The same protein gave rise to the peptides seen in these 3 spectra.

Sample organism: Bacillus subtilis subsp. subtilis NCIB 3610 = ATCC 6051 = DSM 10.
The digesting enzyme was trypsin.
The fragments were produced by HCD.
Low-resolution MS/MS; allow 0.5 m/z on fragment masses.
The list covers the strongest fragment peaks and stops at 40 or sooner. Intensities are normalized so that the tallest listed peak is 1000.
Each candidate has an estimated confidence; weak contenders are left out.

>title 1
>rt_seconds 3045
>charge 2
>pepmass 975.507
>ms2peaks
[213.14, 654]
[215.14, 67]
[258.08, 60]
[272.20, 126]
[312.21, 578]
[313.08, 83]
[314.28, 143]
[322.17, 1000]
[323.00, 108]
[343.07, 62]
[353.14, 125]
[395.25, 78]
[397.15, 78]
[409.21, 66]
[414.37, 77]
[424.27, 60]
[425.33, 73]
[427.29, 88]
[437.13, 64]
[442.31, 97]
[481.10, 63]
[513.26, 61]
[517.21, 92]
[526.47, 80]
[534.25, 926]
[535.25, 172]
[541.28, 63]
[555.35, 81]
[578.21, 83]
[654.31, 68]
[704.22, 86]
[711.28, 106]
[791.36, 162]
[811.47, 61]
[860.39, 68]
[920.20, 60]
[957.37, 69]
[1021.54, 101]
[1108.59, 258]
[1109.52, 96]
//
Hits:
  IVVLTGAGMSTESGIPDFR (confident)
Peak labels:
b2+: 213.14
b3+: 312.21
y2+: 322.17
a4+: 397.15
b4+: 425.33
y3+: 437.13
y4-NH3+: 517.21
b5+: 526.47
y4+: 534.25
y4+ 13C: 535.25
a6+: 555.35
b7+: 654.31
y6+: 704.22
b8+: 711.28
y7+: 791.36
y17-H2O++: 860.39
y9+: 1021.54
y10+: 1108.59
y10+ 13C: 1109.52

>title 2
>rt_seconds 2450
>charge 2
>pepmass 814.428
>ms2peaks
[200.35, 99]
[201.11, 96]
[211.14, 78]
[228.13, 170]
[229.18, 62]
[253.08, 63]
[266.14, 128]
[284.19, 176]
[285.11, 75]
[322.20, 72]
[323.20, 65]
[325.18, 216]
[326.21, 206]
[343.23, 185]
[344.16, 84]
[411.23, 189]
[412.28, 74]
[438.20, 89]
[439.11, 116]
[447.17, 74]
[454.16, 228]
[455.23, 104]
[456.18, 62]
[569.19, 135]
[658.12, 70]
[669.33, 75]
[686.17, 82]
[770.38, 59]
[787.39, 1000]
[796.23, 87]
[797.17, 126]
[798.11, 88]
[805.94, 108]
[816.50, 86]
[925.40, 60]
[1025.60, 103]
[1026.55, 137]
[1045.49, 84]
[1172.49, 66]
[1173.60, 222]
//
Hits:
  QVDIFTQNIDGLHK (confident)
Peak labels:
b2-NH3+: 211.14
b2+: 228.13
y2-H2O+: 266.14
y2+: 284.19
b3-H2O+: 325.18
b3+: 343.23
b4-H2O+: 438.20
b4-NH3+: 439.11
y4+: 454.16
y5+: 569.19
b6-H2O+: 686.17
y7+: 796.23
y9+: 1025.60
y10+: 1172.49

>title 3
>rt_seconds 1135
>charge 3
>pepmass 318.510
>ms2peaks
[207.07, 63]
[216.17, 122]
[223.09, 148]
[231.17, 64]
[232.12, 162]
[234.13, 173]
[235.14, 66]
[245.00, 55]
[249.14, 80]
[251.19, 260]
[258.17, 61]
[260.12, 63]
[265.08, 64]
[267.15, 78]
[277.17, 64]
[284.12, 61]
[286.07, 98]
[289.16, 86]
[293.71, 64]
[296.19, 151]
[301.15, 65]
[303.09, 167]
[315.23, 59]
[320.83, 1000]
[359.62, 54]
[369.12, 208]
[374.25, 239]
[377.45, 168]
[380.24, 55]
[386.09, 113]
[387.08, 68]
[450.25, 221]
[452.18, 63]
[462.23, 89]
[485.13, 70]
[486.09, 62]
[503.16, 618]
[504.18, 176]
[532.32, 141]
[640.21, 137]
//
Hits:
  SILHEAQR (confident)
Peak labels:
a3+ or y2-NH3+: 286.07
b3-H2O+: 296.19
y2+: 303.09
y5++: 320.83
y3+: 374.25
y6++: 377.45
y4+: 503.16
y4+ 13C: 504.18
y5+: 640.21

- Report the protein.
  NAD-dependent protein deacetylase (cobB, O07595).

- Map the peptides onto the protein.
  SILHEAQR (6-13), IVVLTGAGMSTESGIPDFR (14-32), QVDIFTQNIDGLHK (94-107).

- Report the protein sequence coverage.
  The sequence coverage is 41 of 247 residues, equal to 17%.